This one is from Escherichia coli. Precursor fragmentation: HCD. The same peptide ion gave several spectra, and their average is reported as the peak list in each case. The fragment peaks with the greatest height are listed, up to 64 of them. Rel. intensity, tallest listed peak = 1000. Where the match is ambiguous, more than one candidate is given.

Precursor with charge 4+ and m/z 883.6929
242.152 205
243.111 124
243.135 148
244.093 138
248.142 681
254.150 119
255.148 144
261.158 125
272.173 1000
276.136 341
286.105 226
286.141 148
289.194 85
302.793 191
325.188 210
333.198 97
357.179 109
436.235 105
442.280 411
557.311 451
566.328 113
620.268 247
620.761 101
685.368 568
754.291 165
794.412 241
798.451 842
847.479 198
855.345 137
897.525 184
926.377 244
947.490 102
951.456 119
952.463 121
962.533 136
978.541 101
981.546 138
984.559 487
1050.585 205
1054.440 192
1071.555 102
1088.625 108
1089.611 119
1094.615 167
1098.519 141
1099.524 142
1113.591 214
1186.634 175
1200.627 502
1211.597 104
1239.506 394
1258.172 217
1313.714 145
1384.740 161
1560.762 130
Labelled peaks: 272.173 [y2 +PR], 442.280 [y4 +VA], 557.311 [y5 +D], 685.368 [y6 +Q], 798.451 [y7 +L], 897.525 [y8 +V], 984.559 [y9 +S], 1113.591 [y10 +E], 1200.627 [y11 +S], 1313.714 [y12 +I], 1384.740 [y13 +A], 754.291 [b6], 855.345 [b7 +T], 926.377 [b8 +A], 1054.440 [b9 +Q], 1239.506 [b11 +NA], 620.268 [b11(2+)], 255.148 [y2-17], 1089.611 [y20-18(2+)], 242.152 [int. LQ], 243.111 [int. QN], 243.135 [int. LE], 244.093 [int. QD], 286.141 [int. DVA], 325.188 [int. PLN], 357.179 [int. LQD], 566.328 [int. PLNLQ], 620.761 [b11(2+)+i]
Candidate: C(cam)QHAEQTAQNAPLNLQTLEAISESVLQDVAPR
Estimated confidence: 99%
Formula: C148H243N45O53S; Matched intensity: 63%; Backbone bonds with an ion: 16 of 31; Protein match: Putative xanthine dehydrogenase FAD-binding subunit XdhB (xdhB, Q46800); Protein positions: 227-258; Species: Escherichia coli; Residues whose order the peaks leave open: C1-Q6, N10-A11, P12-E19, V29-A30, P31-R32